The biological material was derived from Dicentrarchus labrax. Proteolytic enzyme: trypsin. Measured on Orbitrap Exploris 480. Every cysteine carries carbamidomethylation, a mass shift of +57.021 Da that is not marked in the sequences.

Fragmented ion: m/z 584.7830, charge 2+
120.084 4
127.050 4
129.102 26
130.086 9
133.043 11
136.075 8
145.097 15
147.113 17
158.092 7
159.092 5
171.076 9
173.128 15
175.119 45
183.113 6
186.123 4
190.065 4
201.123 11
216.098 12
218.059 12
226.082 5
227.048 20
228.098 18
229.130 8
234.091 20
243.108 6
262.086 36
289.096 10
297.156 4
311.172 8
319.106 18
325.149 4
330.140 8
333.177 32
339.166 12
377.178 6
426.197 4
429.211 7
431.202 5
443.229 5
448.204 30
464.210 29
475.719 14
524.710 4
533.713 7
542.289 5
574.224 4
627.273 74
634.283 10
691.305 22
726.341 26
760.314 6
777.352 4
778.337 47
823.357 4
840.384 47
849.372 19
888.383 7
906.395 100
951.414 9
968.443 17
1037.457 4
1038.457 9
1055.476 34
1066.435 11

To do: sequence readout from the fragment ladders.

Precursor (2+) at m/z 584.7830: neutral mass 1167.551 Da.

y ladder (C-terminus first), start = water + proton (19.018):
y1 175.119: +156.101 = R
y3 377.178: +202.059 = a gap that fits A + M, or D + S (order open)
y4 464.210: +87.032 = S
y5 627.273: +163.063 = Y
y6 726.341: +99.068 = V
y7 840.384: +114.043 = N
y8 968.443: +128.059 = Q
y9 1055.476: +87.033 = S
MH+ exceeds the last y ion by 113.08, corresponding to L/I

b fragments, read from the N-terminus, starting with one proton (1.007):
b2 201.123: +200.116 = a gap that fits L/I + S, or T + V (order open)
b4 443.229: +242.106 = a gap that fits N + Q (order open)
b5 542.289: +99.060 = V

Reading, N- to C-terminus: LSQNVYS<gap 202.059>R (unresolved stretches are given as masses). Each L may be isoleucine.

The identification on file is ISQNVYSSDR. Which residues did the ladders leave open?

Gap 202.059 -> SD (202.059)
Its calculated mass is 1167.552 Da, and the precursor gives 1167.551.

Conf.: very high, 99%
Annotated peaks: Imm-Y (136.075), y1-NH3 (158.092), a2 (173.128), y1 (175.119), b2-H2O (183.113), b2 (201.123), b3-H2O (311.172), internal-SQN (330.140), y3 (377.178), b4-NH3 (426.197), internal-SQNV (429.211), b4 (443.229), y4 (464.210), y8-H2O^2+ (475.719), b5 (542.289), y5 (627.273), y6 (726.341), y7-NH3 (823.357), y7 (840.384), y8-NH3 (951.414), y8 (968.443), y9-H2O (1037.457), y9-NH3 (1038.457), y9 (1055.476)